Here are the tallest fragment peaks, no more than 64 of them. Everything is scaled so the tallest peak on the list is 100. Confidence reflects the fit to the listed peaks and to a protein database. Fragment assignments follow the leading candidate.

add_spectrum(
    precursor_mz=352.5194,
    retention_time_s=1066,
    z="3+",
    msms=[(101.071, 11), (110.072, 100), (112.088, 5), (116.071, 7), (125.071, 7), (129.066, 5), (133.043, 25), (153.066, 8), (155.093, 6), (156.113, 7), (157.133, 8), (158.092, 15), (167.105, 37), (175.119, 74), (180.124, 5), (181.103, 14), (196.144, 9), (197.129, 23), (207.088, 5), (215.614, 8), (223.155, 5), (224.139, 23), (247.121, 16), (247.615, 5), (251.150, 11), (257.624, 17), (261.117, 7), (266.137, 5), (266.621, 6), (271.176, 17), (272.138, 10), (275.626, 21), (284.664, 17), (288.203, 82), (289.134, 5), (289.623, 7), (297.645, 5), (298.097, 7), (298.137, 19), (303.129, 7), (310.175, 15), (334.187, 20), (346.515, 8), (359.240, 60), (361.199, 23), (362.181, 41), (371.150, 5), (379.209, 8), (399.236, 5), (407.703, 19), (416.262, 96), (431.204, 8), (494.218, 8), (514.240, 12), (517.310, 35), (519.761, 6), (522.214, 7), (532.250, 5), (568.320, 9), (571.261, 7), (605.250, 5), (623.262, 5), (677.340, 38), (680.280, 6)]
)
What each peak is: {"y1+": 175.119, "y2+": 288.203, "y3+": 359.240, "y3++": 180.124, "y4+": 416.262, "y5+": 517.310, "y6+": 677.340, "y7++": 407.703, "y7+++": 272.138, "b3+": 379.209, "y1-NH3+": 158.092, "y2-NH3+": 271.176, "y4-NH3+": 399.236, "b2-H2O+": 224.139, "b3-H2O+": 361.199, "b3-NH3+": 362.181, "b3-H2O++": 181.103, "b4-NH3+": 522.214, "b4-H2O++": 261.117, "b5-NH3+": 623.262, "b6-NH3+": 680.280, "a1+": 101.071, "precursor-H2O+++": 346.515, "internal-GA": 129.066, "internal-LH-CO": 223.155, "internal-LH": 251.150, "internal-HC(cam)": 298.097, "immonium H": 110.072, "immonium R-NH3": 112.088, "immonium C(cam)": 133.043}
Assignment: QLHC(cam)TGALR
ID confidence: firm
Calculated mass: 1054.5342 Da
Precursor mass error: +2.1 ppm
Protein match: Prolyl hydroxylase EGLN3 (EGLN3, Q9H6Z9)
Location: 49-57
Observed mass: 1054.536 Da
Order taken from the database: Q1-L2

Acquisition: The sample comes from Homo sapiens. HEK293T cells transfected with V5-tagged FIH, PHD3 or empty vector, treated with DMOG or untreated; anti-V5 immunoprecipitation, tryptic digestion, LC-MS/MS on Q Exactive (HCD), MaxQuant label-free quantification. The proteins had been digested by trypsin. Tandem mass spectra were obtained by HCD.